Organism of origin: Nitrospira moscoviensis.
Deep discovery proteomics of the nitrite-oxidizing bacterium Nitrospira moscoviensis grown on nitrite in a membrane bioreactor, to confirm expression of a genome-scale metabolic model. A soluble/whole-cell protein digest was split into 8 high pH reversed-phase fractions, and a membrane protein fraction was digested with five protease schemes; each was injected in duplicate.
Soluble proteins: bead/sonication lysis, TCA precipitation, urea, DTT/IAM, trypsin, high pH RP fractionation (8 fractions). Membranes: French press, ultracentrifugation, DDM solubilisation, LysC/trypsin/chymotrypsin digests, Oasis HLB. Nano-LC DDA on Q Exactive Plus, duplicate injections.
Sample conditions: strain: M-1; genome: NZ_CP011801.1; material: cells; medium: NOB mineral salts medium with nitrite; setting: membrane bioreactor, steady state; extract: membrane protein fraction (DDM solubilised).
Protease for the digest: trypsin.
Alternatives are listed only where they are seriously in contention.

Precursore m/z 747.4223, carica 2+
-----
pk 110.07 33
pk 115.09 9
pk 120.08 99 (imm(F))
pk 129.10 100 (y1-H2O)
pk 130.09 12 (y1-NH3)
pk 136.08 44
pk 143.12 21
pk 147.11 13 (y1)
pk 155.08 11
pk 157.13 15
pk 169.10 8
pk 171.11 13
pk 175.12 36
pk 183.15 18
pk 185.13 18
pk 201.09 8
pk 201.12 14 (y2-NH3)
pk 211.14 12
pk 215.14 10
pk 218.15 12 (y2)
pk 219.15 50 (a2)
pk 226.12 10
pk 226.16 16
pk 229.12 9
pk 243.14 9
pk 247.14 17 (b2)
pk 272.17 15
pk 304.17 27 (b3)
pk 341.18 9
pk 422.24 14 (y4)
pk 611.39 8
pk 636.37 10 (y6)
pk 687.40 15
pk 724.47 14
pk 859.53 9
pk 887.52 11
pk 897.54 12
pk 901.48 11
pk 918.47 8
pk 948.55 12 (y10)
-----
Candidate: FVGLEGGVVTIGFAK (near certain, 99%)
Calculated monoisotopic mass: 1492.8290 Da; Error: +0.7 ppm; Intensity explained: 48%; Bond coverage: 7 of 14; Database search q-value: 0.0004; Species: Nitrospira moscoviensis; Observed mass: 1492.830 Da